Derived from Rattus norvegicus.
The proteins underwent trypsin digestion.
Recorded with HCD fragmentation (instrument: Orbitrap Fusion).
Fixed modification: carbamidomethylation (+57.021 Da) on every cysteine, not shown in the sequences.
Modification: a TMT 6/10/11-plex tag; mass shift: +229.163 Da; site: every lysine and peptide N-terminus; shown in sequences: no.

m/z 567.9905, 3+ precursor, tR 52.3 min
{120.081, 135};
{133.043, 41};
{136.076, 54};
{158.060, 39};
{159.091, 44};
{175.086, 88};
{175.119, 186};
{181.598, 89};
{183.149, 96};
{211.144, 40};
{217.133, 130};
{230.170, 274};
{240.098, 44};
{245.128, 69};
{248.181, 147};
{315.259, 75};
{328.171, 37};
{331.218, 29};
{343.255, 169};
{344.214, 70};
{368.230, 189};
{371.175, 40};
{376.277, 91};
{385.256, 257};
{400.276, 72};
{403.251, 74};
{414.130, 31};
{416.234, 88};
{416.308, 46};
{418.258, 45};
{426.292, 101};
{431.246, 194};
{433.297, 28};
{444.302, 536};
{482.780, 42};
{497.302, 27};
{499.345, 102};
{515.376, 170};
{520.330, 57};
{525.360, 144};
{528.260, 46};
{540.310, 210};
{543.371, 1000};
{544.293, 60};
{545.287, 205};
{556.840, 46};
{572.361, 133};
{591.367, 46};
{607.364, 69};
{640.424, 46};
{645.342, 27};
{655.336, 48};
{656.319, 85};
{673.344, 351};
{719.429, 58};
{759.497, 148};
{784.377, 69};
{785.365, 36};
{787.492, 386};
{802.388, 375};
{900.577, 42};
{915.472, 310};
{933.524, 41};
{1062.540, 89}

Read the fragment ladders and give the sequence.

The precursor at m/z 567.9905, charge 3+, has a neutral mass of 1700.950 Da.

Beginning at water plus a proton (19.018), read the y ions from the C-terminus:
y1 175.119: +156.101 = R
y3 385.256: +210.137 = a gap consistent with L/I + P
y4 545.287: +160.031 = C(+57.02)
y5 673.344: +128.057 = Q
y6 802.388: +129.044 = E
y7 915.472: +113.084 = L/I
y8 1062.540: +147.068 = F
From the final y ion to the full peptide (MH+): 639.42 = a gap (residues unknown)

We read the b series from the N-terminus, starting from a proton (1.007):
b1 343.255: +342.248 = L/I with the terminal +229.16
b2 444.302: +101.047 = T
b3 543.371: +99.069 = V
b4 640.424: +97.053 = P
b5 787.492: +147.068 = F
b6 900.577: +113.085 = L/I

Result: LTVPFLEQC(210.137 Da)R, incomplete where a mass is shown. Each L may be isoleucine.

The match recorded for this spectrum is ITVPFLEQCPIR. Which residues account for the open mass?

210.137: PI, 210.137 by calculation
Peptide mass: 1700.949 Da (calculated).

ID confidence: very strong, 99%
Explained peaks:
120.081 immonium F
133.043 immonium C(cam)
175.119 y1
183.149 internal PI-CO
211.144 internal PI
217.133 internal PF-CO
230.170 cleaved tag
245.128 internal PF
315.259 a1
343.255 b1
368.230 y3-NH3
371.175 internal CPI
385.256 y3
416.308 a2
426.292 b2-H2O
444.302 b2
515.376 a3
525.360 b3-H2O
528.260 y4-NH3
543.371 b3
545.287 y4
640.424 b4
656.319 y5-NH3
673.344 y5
759.497 a5
784.377 y6-H2O
785.365 y6-NH3
787.492 b5
802.388 y6
900.577 b6
915.472 y7
1062.540 y8